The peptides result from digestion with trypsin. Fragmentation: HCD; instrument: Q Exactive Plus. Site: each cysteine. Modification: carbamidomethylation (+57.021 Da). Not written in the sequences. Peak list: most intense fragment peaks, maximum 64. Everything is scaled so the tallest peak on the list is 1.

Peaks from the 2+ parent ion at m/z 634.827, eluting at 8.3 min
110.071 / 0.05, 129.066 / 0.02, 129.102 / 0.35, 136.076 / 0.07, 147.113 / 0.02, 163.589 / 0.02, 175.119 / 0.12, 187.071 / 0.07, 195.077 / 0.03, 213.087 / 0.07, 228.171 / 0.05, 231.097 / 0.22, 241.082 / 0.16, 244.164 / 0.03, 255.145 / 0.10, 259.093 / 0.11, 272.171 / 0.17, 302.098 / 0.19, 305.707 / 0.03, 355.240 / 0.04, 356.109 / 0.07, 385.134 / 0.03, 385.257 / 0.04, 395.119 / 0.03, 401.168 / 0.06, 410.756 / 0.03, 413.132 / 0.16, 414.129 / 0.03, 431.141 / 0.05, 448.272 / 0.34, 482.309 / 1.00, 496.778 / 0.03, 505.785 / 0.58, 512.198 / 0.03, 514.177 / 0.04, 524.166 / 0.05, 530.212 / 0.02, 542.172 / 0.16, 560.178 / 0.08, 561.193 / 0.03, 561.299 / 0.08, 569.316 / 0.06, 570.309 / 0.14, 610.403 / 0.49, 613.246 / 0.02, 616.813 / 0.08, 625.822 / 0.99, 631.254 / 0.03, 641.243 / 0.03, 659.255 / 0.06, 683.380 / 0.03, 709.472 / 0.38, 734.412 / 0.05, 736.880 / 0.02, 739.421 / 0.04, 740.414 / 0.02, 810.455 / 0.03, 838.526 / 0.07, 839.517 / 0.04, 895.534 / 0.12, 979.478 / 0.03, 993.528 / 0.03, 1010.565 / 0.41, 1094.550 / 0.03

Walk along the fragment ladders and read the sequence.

The precursor appears at m/z 634.827 with charge 2+; its neutral mass is 1267.639 Da.

y series, reading in from the C-terminus, initial value water plus a proton (19.018):
y1 175.119: +156.101 = R
y2 272.171: +97.052 = P
y3 385.257: +113.086 = L/I
y4 482.309: +97.052 = P
y5 610.403: +128.094 = K
y6 709.472: +99.069 = V
y ion 895.534: +186.062 = tentatively W, or A + D, or E + G, order unknown
y ion 1010.565: +115.031 = a mass that would fit D
Step from the final y ion to the whole peptide (MH+): 258.08 = a mass that would fit E + E

From the N-terminus, the b series, with one proton (1.007) as its origin:
b2 259.093: +258.086 = a mass that would fit E + E
b4 431.141: +172.048 = tentatively D + G, order unknown
b5 560.178: +129.037 = E
b6 659.255: +99.077 = V

Given the precursor mass, the b ion at 431.141 and the y ion at 895.534 break bonds that are 57.02 apart: G

That gives [gap 258.086][gap 115.031]GEVKPLPR; these steps do not settle the rest. I and L are not distinguished.

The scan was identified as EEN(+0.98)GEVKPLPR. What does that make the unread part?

258.086 Da is EE, whose residues add up to 258.085.
115.031 Da is N(+0.98), whose residues add up to 115.027.
Its calculated mass is 1267.641 Da, and the precursor gives 1267.639.

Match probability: 0.99
What each peak is:
- 482.31: y4
- 625.82: precursor-H2O++
- 505.79: y9++
- 610.40: y5
- 1010.57: y9
- 709.47: y6
- 448.27: y8++
- 231.10: a2
- 302.10: int. EN(+0.98)G
- 272.17: y2
- 241.08: b2-H2O
- 542.17: b5-H2O
- 413.13: b4-H2O
- 570.31: y10++
- 175.12: y1
- 895.53: y8
- 259.09: b2
- 255.15: y2-NH3
- 561.30: y10-H2O++
- 560.18: b5
- 187.07: int. GE
- 356.11: b3-H2O
- 401.17: int. N(+0.98)GEV
- 659.26: b6
- 431.14: b4
- 228.17: int. VK
- 385.26: y3
- 355.24: y6++
- 979.48: b9-H2O
- 631.25: a6
- 496.78: y9-H2O++
- 641.24: b6-H2O
- 305.71: y5++
- 410.76: y7-H2O++
- 993.53: y9-NH3